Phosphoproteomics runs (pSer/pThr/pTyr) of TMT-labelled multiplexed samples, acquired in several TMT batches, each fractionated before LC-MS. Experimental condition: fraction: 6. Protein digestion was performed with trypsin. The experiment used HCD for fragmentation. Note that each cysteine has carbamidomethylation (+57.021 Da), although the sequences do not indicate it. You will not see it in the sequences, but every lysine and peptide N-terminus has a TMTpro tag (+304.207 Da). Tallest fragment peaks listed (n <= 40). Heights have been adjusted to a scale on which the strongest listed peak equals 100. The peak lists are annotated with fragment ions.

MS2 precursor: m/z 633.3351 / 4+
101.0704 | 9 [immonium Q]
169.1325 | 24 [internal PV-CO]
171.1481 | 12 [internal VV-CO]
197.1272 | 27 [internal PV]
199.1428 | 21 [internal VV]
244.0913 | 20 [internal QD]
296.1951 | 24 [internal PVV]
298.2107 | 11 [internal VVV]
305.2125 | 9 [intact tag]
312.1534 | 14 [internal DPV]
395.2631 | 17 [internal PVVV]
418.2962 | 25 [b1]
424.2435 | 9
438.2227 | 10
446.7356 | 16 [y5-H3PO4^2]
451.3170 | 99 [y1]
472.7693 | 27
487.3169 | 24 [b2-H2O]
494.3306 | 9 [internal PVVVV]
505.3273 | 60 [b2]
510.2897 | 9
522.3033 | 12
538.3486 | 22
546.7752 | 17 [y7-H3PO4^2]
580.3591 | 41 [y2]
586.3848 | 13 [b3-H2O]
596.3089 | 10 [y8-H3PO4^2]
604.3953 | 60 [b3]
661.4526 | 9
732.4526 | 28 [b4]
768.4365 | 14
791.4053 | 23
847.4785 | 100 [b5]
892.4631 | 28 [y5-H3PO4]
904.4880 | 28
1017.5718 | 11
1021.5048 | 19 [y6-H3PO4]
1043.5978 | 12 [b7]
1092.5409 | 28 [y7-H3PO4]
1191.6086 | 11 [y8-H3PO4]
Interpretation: LSVQDPVVVVAEDS[Phospho]QEK
Assignment confidence: probable
Competing matches: n/a
Formula: C95[13C]14H183N22[15N]4O39P; Calculated monoisotopic mass: 2529.3224 Da; Explained intensity: 82%; Bond coverage: 8 of 16